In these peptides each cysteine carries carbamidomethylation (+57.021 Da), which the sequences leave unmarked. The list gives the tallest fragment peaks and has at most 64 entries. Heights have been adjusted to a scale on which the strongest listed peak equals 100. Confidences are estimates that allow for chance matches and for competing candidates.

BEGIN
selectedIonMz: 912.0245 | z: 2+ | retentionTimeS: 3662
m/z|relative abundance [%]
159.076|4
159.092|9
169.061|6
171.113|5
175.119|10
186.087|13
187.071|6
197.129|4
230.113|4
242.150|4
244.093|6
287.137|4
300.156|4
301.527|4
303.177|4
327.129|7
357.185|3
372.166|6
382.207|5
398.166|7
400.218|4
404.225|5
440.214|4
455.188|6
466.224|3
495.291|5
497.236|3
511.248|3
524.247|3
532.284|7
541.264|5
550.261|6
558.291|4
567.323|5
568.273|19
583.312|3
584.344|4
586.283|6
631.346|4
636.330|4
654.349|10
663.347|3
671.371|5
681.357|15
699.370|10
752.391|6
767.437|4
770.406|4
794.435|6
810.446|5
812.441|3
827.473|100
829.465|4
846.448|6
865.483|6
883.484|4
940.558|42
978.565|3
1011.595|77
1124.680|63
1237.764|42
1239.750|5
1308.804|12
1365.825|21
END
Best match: LGEGTGALLALPVVQSAAR
Confidence: 99%
Next best: -
Molecular formula: C80H139N23O25
Calculated monoisotopic mass: 1822.0312 Da
Bond coverage: 13 of 18
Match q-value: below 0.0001
Order taken from the database: L1-G2, G4-T5, P12-V13, S16-A18
Explained peaks: y1 at 175.119, y4 at 404.225, y5 at 532.284, y6 at 631.346, y8 at 827.473, y9 at 940.558, y10 at 1011.595, y11 at 1124.680, y12 at 1237.764, y13 at 1308.804, y14 at 1365.825, b2 at 171.113, b3 at 300.156, b7 at 586.283, b8 at 699.370, b10 at 883.484, y8-NH3 at 810.446, b5-H2O at 440.214, b6-H2O at 497.236, b7-H2O at 568.273, b8-H2O at 681.357, b9-H2O at 794.435, b10-H2O at 865.483, b11-H2O at 978.565, a7 at 558.291, a8 at 671.371, GT internal at 159.076, GE-H2O internal at 169.061, GE internal at 187.071, PV internal at 197.129, TGA internal at 230.113, GAL internal at 242.150, GEG internal at 244.093, QSA internal at 287.137

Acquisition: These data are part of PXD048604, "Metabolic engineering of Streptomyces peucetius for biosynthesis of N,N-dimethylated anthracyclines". Species: Streptomyces peucetius subsp. caesius. Digestion was done with trypsin. Note that the data were acquired on Q Exactive HF with HCD fragmentation.